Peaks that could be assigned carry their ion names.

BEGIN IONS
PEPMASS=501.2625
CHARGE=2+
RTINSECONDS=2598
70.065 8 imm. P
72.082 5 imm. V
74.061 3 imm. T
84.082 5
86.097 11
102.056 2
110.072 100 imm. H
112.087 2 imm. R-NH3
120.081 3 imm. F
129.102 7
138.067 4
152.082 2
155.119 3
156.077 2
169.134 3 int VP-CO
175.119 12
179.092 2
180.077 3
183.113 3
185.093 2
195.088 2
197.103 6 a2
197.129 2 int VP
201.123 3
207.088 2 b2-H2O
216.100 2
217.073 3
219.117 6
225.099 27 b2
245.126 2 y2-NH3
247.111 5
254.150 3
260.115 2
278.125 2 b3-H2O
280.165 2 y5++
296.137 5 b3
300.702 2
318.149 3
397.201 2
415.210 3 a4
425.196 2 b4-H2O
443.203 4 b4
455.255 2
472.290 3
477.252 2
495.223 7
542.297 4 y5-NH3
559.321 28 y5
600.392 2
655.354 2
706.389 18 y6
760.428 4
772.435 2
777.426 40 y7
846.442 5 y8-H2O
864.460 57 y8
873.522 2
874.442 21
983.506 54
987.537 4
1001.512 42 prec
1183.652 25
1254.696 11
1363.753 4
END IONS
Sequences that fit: {"HSAFVPTRS": "98%"}
PTMs: none; Calculated mass: 1000.5090 Da; Matched intensity: 62%; Cleavages seen: 4 of 8; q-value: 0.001; Protein match: Insulin receptor substrate 1 (IRS1, P35568); Residues: 573-581

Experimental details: Sample: Homo sapiens. Sample conditions: extract: MHC class I immunoprecipitated peptides. Protease treatment was omitted before the peptides were measured. Spectrometer: orbitrap.